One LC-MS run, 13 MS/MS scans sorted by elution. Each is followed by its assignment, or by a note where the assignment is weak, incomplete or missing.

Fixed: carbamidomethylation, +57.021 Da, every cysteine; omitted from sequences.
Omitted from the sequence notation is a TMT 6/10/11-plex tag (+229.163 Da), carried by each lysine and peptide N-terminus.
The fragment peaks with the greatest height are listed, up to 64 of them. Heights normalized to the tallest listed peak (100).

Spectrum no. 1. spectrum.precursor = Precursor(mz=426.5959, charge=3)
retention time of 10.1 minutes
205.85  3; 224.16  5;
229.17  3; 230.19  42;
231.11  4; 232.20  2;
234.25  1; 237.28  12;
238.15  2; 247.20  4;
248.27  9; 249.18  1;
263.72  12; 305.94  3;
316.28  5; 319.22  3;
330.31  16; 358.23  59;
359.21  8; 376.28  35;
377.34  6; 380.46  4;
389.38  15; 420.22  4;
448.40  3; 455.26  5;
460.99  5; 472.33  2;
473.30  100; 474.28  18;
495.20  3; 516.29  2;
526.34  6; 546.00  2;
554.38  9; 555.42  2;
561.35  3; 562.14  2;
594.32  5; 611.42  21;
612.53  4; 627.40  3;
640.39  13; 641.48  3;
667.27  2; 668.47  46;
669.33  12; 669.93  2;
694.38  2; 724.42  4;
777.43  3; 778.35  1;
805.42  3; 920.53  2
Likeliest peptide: QPVGGHPK
Reliability: 99%
Not ruled out: none close
Modifications: only the fixed ones
Mass error: +0.1 ppm
Protein match: Intercellular adhesion molecule 1 (Icam1, P13597)
Explained peaks: 237.28 is y2^2+ | 330.31 is a1 | 358.23 is b1 | 376.28 is y1 | 377.34 is y1 13C | 455.26 is b2 | 460.99 is y7^2+ | 473.30 is y2 | 474.28 is y2 13C | 526.34 is a3 | 554.38 is b3 | 555.42 is b3 13C | 594.32 is b4-17 | 611.42 is b4 | 612.53 is b4 13C | 640.39 is a5 | 668.47 is b5 | 669.33 is b5 13C | 724.42 is y5 | 805.42 is b6 | 920.53 is y7

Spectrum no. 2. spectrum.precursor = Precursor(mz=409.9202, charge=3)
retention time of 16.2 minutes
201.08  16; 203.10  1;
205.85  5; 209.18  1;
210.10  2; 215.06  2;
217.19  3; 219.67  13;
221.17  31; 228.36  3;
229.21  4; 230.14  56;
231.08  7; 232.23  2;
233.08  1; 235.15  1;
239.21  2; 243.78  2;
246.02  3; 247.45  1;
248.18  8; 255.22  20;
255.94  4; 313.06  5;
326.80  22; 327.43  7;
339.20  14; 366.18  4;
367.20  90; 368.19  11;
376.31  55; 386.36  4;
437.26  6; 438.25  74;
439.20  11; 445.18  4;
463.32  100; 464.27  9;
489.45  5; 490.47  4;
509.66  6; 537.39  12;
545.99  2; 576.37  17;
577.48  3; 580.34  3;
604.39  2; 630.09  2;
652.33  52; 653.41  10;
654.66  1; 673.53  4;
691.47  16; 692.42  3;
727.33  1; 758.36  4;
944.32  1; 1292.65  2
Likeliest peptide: HAVDISK
Reliability: 99%
Not ruled out: none close
Modifications: only the fixed ones
Mass error: -0.1 ppm
Protein match: Guanylyl cyclase C (Gucy2c, Q3UWA6)
Explained peaks: 219.67 is b2^2+ | 326.80 is b4^2+ | 339.20 is a1 | 367.20 is b1 | 368.19 is b1 13C | 376.31 is y1 | 438.25 is b2 | 439.20 is b2 13C | 463.32 is y2 | 464.27 is y2 13C | 537.39 is b3 | 576.37 is y3 | 577.48 is y3 13C | 652.33 is b4 | 653.41 is b4 13C | 691.47 is y4 | 692.42 is y4 13C

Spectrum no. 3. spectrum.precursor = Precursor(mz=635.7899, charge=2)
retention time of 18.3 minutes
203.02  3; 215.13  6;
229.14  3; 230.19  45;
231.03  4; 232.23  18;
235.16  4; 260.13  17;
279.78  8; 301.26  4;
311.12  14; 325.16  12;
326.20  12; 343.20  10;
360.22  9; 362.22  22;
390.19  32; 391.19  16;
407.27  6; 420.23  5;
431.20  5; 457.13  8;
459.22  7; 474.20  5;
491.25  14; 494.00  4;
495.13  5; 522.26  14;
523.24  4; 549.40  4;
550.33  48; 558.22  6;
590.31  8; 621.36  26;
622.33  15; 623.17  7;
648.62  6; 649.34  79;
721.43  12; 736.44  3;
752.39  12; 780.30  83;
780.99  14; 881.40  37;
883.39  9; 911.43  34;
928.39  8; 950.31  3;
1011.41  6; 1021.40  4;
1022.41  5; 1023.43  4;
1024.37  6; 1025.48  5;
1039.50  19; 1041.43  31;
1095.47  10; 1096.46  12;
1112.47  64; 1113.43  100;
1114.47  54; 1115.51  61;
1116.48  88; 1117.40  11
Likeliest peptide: CCVMMQGR
Reliability: 99%
Not ruled out: none close
Modifications: only the fixed ones
Mass error: -0.1 ppm
Explained peaks: 215.13 is y2-17 | 232.23 is y2 | 343.20 is y3-17 | 360.22 is y3 | 362.22 is a1 | 390.19 is b1 | 474.20 is y4-17 | 491.25 is y4 | 522.26 is a2 | 550.33 is b2 | 621.36 is a3 | 622.33 is y5 | 623.17 is y5 13C | 649.34 is b3 | 721.43 is y6 | 752.39 is a4 | 780.30 is b4 | 881.40 is y7 | 883.39 is a5 | 911.43 is b5 | 1021.40 is b6-18 | 1022.41 is b6-17 | 1023.43 is b6-17 13C | 1039.50 is b6 | 1096.46 is b7

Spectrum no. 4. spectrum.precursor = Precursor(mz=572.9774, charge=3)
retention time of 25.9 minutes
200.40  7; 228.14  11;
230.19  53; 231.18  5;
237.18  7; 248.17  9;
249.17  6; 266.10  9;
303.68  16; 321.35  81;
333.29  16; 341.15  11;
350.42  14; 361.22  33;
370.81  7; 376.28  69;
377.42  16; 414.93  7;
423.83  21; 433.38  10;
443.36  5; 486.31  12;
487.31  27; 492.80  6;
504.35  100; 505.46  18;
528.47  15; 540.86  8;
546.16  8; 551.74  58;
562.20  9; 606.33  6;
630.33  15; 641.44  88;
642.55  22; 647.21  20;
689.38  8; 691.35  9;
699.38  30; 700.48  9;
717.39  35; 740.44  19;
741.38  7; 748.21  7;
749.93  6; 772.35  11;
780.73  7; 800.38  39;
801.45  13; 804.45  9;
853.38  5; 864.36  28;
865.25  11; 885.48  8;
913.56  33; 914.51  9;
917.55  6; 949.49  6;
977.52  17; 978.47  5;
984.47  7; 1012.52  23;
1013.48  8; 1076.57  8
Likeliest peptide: MPDGSM[+15.9949]LVHQK
Reliability: 95%
Not ruled out: none close
Modifications: oxidation on M6
Mass error: -0.0 ppm
Explained peaks: 321.35 is y3^2+ | 333.29 is a1 | 350.42 is b5-18^2+ | 361.22 is b1 | 370.81 is y4^2+ | 376.28 is y1 | 377.42 is y1 13C | 423.83 is b6-18^2+ | 486.31 is y2-18 | 487.31 is y2-17 | 504.35 is y2 | 505.46 is y2 13C | 630.33 is b4 or y9^2+ | 641.44 is y3 | 642.55 is y3 13C | 699.38 is b5-18 | 700.48 is b5-18 13C | 717.39 is b5 | 740.44 is y4 | 741.38 is y4 13C | 864.36 is b6 | 865.25 is b6 13C | 977.52 is b7 | 978.47 is b7 13C | 1076.57 is b8

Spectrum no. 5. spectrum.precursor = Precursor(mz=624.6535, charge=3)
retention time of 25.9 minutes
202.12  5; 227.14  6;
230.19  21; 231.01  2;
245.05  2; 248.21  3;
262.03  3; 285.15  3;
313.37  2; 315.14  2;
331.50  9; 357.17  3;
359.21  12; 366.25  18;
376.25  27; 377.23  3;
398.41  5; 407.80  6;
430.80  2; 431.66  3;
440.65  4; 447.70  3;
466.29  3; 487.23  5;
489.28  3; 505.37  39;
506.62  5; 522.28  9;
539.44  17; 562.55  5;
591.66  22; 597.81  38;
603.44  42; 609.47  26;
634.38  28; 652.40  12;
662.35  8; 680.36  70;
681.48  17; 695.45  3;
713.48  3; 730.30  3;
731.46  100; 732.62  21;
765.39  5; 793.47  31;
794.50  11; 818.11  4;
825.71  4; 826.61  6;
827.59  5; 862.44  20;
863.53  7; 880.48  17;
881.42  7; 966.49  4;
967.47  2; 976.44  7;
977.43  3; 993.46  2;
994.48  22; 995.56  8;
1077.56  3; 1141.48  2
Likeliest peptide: EYSALSNM[+15.9949]PEEK
Reliability: 99%
Not ruled out: none close
Modifications: oxidation on M8
Mass error: -0.1 ppm
Protein match: Glutamyl aminopeptidase (Enpep, P16406)
Explained peaks: 359.21 is b1 | 366.25 is y4^2+ | 376.25 is y1 | 377.23 is y1 13C | 505.37 is y2 | 522.28 is b2 | 609.47 is b3 | 634.38 is y3 | 652.40 is a4 | 662.35 is b4-18 | 680.36 is b4 | 681.48 is b4 13C | 713.48 is y4-18 | 731.46 is y4 | 732.62 is y4 13C | 793.47 is b5 | 794.50 is b5 13C | 862.44 is b6-18 | 863.53 is b6-18 13C | 880.48 is b6 | 881.42 is b6 13C | 994.48 is b7 | 995.56 is b7 13C | 1141.48 is b8

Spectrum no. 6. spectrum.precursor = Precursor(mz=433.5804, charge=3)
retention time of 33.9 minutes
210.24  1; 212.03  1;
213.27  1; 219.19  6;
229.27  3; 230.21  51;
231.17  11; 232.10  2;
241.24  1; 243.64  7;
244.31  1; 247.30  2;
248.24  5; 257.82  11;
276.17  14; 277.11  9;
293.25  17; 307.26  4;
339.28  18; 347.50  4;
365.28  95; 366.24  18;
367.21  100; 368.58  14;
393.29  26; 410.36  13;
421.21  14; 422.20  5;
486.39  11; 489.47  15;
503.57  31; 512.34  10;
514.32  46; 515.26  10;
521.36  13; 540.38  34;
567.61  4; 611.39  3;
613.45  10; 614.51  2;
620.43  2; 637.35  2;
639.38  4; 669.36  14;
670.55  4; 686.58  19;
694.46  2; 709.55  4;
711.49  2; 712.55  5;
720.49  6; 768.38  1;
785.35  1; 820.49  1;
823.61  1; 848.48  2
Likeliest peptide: GAVGVPDTPTR
Reliability: 90%
Not ruled out: none close
Modifications: only the fixed ones
Mass error: +0.1 ppm
Protein match: Integrin beta-4 (Itgb4, A2A863)
Explained peaks: 257.82 is b4^2+ | 276.17 is y2 | 307.26 is b5^2+ | 393.29 is y7^2+ | 486.39 is a4 | 503.57 is b9-18^2+ | 512.34 is b9^2+ | 514.32 is b4 | 515.26 is b4 13C | 613.45 is b5 | 614.51 is b5 13C | 669.36 is y6-17 | 670.55 is y6-17 13C | 686.58 is y6

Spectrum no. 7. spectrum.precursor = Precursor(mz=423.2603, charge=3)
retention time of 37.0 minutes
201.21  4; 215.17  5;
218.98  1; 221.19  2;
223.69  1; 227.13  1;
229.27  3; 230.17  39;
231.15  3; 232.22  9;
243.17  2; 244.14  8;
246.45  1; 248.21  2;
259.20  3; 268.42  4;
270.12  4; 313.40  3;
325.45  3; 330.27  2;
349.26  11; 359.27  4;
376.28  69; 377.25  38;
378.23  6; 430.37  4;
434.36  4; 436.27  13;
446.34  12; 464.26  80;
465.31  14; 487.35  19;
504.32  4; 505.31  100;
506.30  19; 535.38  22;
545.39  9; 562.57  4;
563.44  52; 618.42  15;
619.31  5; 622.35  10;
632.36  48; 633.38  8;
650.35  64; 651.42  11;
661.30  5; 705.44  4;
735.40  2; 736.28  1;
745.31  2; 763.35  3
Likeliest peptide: FSVSIEK
Reliability: 99%
Not ruled out: none close
Modifications: only the fixed ones
Mass error: +0.1 ppm
Protein match: Myosin light chain kinase, smooth muscle (Mylk, Q6PDN3)
Explained peaks: 349.26 is a1 | 359.27 is y1-17 | 376.28 is y1 | 436.27 is a2 | 446.34 is y6^2+ or b2-18 | 464.26 is b2 | 465.31 is b2 13C | 487.35 is y2-18 | 505.31 is y2 | 506.30 is y2 13C | 535.38 is a3 | 545.39 is b3-18 | 563.44 is b3 | 618.42 is y3 | 619.31 is y3 13C | 632.36 is b4-18 | 633.38 is b4-18 13C | 650.35 is b4 | 651.42 is b4 13C | 705.44 is y4

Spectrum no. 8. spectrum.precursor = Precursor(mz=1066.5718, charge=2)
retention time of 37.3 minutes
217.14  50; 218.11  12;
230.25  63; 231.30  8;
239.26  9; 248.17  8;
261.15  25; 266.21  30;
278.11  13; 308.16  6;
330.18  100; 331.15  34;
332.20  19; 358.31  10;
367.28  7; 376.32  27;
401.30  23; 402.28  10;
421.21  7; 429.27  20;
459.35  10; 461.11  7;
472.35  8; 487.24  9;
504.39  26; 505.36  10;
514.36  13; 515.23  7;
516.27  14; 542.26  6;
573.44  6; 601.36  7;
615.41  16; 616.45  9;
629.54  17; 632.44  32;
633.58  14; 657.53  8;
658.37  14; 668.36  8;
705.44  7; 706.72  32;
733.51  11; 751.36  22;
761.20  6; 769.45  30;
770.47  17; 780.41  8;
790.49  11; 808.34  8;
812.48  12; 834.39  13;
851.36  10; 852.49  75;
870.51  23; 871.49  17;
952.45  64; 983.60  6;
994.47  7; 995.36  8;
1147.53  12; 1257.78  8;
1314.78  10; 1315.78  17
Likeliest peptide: LECWIDPLSMGPQK
Reliability: 60%
Not ruled out: none close
Explained peaks: 358.31 is y1-18 | 376.32 is y1 | 472.35 is b2 | 504.39 is y2 | 505.36 is y2 13C | 632.44 is b3 | 633.58 is b3 13C | 658.37 is y4 | 790.49 is a4 | 1314.78 is y10

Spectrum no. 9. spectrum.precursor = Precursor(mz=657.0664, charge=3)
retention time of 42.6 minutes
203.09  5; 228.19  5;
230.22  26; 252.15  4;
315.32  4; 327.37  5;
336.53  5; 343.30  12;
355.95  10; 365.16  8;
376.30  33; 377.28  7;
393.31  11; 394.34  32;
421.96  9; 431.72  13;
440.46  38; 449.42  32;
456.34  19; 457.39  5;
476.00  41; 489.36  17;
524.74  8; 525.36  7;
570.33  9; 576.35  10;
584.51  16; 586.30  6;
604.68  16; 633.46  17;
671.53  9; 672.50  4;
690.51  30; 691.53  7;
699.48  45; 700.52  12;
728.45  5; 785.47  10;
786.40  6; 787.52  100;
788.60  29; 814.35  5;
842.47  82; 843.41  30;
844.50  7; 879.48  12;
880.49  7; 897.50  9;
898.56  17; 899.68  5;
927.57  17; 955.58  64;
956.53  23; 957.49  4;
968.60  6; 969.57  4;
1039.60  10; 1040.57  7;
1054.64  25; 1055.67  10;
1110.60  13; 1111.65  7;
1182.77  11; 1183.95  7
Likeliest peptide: LLQSGGGLVQPGGSLK
Reliability: 99%
Not ruled out: none close
Modifications: only the fixed ones
Mass error: +0.0 ppm
Protein match: Immunoglobulin heavy variable 4-1 (Ighv4-1, A0A075B5R5)
Explained peaks: 315.32 is a1 | 343.30 is b1 | 376.30 is y1 | 377.28 is y1 13C | 393.31 is b6^2+ | 394.34 is y6^2+ | 421.96 is b7^2+ | 456.34 is b2 | 457.39 is b2 13C | 489.36 is y2 | 576.35 is y3 | 584.51 is b3 | 633.46 is y4 | 671.53 is b4 | 690.51 is y5 | 691.53 is y5 13C | 728.45 is b5 | 785.47 is b6 | 786.40 is b6 13C | 787.52 is y6 | 788.60 is y6 13C | 842.47 is b7 | 843.41 is b7 13C | 897.50 is y7-18 | 898.56 is y7-17 | 899.68 is y7-17 13C | 955.58 is b8 | 956.53 is b8 13C | 1054.64 is b9 | 1055.67 is b9 13C | 1182.77 is b10 | 1183.95 is b10 13C

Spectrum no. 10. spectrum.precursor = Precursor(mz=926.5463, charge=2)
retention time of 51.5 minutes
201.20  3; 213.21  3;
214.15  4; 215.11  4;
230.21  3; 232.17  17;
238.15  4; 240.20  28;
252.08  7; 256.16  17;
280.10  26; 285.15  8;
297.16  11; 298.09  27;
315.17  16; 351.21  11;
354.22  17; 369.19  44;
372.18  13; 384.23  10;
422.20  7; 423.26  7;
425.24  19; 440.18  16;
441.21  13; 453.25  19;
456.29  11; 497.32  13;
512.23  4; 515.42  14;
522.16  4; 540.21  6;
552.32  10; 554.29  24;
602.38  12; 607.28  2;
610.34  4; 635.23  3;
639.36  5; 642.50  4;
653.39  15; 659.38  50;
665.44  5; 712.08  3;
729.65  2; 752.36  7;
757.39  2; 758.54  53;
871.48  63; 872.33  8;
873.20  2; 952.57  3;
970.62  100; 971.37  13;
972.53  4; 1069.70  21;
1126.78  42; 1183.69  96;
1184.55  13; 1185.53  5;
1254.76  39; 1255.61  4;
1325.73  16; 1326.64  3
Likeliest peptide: KAGRAGVEAGAPPGR
Reliability: 65%
Not ruled out: none close
Explained peaks: 214.15 is y2-18 | 232.17 is y2 | 497.32 is y5 | 554.29 is y6 | 607.28 is y7-18 | 871.48 is b4 | 872.33 is b4 13C

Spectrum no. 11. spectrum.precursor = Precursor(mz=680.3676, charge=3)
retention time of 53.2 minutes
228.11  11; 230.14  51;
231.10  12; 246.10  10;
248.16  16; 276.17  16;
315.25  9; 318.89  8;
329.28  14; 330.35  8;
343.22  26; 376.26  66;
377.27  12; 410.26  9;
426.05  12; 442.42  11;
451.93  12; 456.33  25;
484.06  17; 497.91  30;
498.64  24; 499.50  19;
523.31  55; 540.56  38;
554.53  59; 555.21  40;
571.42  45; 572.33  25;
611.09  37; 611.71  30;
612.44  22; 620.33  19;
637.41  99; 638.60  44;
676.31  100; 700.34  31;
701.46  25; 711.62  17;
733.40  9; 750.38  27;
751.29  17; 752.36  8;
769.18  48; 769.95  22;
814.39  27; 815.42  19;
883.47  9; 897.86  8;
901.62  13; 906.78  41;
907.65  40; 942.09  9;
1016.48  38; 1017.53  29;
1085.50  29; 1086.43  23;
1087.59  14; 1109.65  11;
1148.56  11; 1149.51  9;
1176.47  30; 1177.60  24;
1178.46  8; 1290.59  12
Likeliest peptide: LLDENSDCLINFK
Reliability: 99%
Not ruled out: none close
Modifications: only the fixed ones
Mass error: -0.1 ppm
Protein match: TBC1 domain family member 8B (Tbc1d8b, A3KGB4)
Explained peaks: 315.25 is a1 | 343.22 is b1 | 376.26 is y1 | 377.27 is y1 13C | 442.42 is b6-18^2+ | 456.33 is b2 | 523.31 is y2 | 571.42 is b3 | 620.33 is y3-17 | 637.41 is y3 | 638.60 is y3 13C | 700.34 is b4 | 733.40 is y4-17 | 750.38 is y4 | 751.29 is y4 13C | 814.39 is b5 | 883.47 is b6-18 | 1016.48 is b7 | 1017.53 is b7 13C | 1176.47 is b8 | 1177.60 is b8 13C

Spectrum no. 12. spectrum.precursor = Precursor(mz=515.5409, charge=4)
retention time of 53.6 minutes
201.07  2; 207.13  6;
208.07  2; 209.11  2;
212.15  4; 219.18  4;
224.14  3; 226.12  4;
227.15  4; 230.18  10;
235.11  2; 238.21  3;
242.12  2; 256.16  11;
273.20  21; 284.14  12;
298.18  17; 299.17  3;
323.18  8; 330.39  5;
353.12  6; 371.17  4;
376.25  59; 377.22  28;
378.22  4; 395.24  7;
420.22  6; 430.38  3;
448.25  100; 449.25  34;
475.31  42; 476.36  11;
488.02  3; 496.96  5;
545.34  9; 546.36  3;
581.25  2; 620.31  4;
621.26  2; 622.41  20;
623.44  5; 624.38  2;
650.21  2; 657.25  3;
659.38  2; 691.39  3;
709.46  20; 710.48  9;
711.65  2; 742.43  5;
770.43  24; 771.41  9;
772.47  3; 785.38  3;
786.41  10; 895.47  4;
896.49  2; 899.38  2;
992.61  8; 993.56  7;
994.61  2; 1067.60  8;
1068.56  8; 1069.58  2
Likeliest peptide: FAPPQPAEPWSFVK
Reliability: 99%
Not ruled out: none close
Modifications: only the fixed ones
Mass error: +0.0 ppm
Explained peaks: 238.21 is y2^2+ | 273.20 is b3^2+ | 376.25 is y1 | 420.22 is a2 | 448.25 is b2 | 449.25 is b2 13C | 475.31 is y2 | 476.36 is y2 13C | 496.96 is y6^2+ | 545.34 is b3 | 546.36 is b3 13C | 622.41 is y3 | 623.44 is y3 13C | 691.39 is y4-18 | 709.46 is y4 | 710.48 is y4 13C | 742.43 is a5 | 770.43 is b5 | 771.41 is b5 13C | 895.47 is y5 | 896.49 is y5 13C | 992.61 is y6 | 1067.60 is b8

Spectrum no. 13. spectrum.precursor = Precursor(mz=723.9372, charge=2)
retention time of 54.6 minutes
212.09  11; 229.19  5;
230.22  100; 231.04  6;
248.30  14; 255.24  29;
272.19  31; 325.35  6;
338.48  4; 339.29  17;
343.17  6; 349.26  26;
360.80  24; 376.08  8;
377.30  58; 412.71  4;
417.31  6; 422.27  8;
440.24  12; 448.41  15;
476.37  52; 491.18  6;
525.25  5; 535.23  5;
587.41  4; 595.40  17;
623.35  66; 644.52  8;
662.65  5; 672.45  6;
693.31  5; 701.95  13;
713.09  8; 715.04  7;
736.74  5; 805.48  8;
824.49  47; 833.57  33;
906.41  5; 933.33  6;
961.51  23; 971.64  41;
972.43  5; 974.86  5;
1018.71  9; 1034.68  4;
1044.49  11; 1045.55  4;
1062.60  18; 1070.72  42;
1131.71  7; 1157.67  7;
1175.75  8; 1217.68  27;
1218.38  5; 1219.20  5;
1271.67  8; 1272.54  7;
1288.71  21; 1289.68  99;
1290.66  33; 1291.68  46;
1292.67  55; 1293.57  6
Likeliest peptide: FVFPLQTIPR
Reliability: 99%
Not ruled out: none close
Modifications: only the fixed ones
Mass error: +0.1 ppm
Protein match: Solute carrier organic anion transporter family member 2A1 (Slco2a1, Q9EPT5)
Explained peaks: 255.24 is y2-17 | 272.19 is y2 | 349.26 is a1 | 377.30 is b1 | 412.71 is y7^2+ | 448.41 is a2 | 476.37 is b2 | 595.40 is a3 | 623.35 is b3 | 715.04 is prec-18^2+ | 805.48 is a5 | 824.49 is y7 | 833.57 is b5 | 961.51 is b6 | 971.64 is y8 | 1034.68 is a7 | 1044.49 is b7-18 | 1062.60 is b7 | 1070.72 is y9 | 1157.67 is b8-18 | 1175.75 is b8

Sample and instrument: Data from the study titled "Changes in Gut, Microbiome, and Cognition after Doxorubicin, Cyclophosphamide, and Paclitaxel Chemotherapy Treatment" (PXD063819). The sample analysed here came from Mus musculus. Cleaved with trypsin. The spectra were recorded on Orbitrap Eclipse. The fragment scans are low resolution (about ±0.5 m/z).